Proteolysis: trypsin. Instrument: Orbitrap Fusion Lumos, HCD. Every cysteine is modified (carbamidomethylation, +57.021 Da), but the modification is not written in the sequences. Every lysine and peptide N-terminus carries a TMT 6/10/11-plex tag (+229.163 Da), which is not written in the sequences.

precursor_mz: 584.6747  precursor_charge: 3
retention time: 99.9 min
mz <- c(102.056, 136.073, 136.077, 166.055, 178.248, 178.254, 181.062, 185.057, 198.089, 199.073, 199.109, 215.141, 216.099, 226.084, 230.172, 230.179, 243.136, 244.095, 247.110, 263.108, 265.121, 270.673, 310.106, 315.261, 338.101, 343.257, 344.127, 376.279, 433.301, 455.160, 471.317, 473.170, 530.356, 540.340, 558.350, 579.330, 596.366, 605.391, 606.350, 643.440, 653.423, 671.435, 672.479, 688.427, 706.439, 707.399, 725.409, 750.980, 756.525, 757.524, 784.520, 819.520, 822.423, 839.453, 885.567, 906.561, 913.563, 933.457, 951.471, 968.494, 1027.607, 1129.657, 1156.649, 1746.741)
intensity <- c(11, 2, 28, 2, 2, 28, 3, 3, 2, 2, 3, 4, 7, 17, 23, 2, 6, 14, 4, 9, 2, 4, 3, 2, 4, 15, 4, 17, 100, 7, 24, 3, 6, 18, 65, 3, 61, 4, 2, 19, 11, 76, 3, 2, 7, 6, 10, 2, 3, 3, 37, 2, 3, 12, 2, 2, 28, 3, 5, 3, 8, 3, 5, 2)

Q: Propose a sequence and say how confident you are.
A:
- LQSLLENEYGK (confidence 99%)

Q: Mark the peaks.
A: [(102.056, "immonium E"), (136.077, "immonium Y"), (198.089, "int QS-H2O"), (215.141, "int LE-CO"), (216.099, "int QS"), (226.084, "int EN-H2O"), (230.172, "tag ion"), (243.136, "int LE"), (244.095, "int EN"), (315.261, "a1"), (343.257, "b1"), (376.279, "y1"), (433.301, "y2"), (471.317, "b2"), (530.356, "a3"), (540.340, "b3-H2O"), (558.350, "b3"), (596.366, "y3"), (643.440, "a4"), (653.423, "b4-H2O"), (671.435, "b4"), (707.399, "y4-H2O"), (725.409, "y4"), (756.525, "a5"), (784.520, "b5"), (822.423, "y5-NH3"), (839.453, "y5"), (885.567, "a6"), (913.563, "b6"), (951.471, "y6-NH3"), (968.494, "y6"), (1027.607, "b7"), (1156.649, "b8")]

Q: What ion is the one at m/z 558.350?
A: For m/z 558.350, the assignment is b3: the first 3 residues (LQS), charge 1+.

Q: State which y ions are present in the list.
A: y1, y2, y3, y4, y5 and y6.

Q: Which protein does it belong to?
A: DNA-directed DNA polymerase (Dhaf_0050, B8FY14), residues 511 to 521.